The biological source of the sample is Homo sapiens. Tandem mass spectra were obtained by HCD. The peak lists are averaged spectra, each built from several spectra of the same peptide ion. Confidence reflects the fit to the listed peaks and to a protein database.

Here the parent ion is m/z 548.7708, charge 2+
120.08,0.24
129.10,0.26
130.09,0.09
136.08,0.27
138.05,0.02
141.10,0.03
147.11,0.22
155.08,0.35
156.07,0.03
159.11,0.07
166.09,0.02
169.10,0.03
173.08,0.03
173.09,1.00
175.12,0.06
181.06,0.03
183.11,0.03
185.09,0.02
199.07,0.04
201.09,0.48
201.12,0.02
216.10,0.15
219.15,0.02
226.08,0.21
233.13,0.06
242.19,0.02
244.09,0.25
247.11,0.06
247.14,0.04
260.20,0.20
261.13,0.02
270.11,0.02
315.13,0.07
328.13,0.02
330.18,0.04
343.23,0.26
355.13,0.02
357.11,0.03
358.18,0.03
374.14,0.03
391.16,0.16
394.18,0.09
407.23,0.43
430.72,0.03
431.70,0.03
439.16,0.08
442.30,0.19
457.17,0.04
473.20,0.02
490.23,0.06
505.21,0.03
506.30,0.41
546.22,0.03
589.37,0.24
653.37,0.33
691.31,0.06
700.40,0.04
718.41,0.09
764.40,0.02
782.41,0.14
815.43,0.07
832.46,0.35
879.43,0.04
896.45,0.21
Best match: AENEFVM[+15.9949]LK (very high)
Modified residues: oxidation on M7; Elemental formula: C48H77N11O16S; Calculated mass: 1095.5270 Da; Bonds covered: 7 of 8
Ion assignments: imm F 120.08, y1-H2O 129.10, y1-NH3 130.09, y1 147.11, a2 173.09, b2 201.09, int(EN-CO) 216.10, int(FV-CO) 219.15, int(EN-H2O) 226.08, int(M[+15.9949]L-CO) 233.13, y2-H2O 242.19, int(EN) 244.09, int(VM[+15.9949]) 247.11, int(FV) 247.14, y2 260.20, int(M[+15.9949]L) 261.13, b3 315.13, y3-CH4SO 343.23, int(NEF) 391.16, int(FVM[+15.9949]) 394.18, y3 407.23, y4-CH4SO 442.30, int(NEFV) 490.23, y4 506.30, y5-CH4SO 589.37, y5 653.37, y6-CH4SO 718.41, y6-H2O 764.40, y6 782.41, y7-CH4SO 832.46, y7-NH3 879.43, y7 896.45